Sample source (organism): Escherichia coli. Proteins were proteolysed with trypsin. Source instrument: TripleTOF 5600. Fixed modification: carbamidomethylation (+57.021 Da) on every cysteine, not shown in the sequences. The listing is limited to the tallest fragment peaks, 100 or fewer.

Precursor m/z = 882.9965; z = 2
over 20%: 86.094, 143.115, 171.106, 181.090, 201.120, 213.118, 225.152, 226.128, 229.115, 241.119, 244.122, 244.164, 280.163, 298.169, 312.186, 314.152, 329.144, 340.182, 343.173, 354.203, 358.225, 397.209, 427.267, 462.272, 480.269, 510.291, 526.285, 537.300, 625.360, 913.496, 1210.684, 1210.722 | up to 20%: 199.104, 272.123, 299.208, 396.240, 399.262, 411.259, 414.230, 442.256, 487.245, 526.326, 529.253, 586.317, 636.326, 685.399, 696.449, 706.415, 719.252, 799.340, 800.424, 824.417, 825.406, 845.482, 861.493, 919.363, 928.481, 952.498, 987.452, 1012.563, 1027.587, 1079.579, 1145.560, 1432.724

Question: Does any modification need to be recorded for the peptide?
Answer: No, none.

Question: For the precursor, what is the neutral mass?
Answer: Mass (neutral) 1763.978 Da, computed as (m/z − 1.00728) × 2.

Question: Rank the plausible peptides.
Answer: DGVGLLPTVLDVVENPK
Reliability: 99%

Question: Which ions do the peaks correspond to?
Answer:
244.164 → y2+
526.285 → internal PTVLD
537.300 → b6-H2O+
329.144 → b4+
86.094 → imm(L/I)
913.496 → y8+
487.245 → y4+
272.123 → b3+
411.259 → internal LPTV
586.317 → y5+
1012.563 → y9+

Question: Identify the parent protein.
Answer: D-methionine-binding lipoprotein MetQ (metQ, Q8X8V9), residues 159 to 175.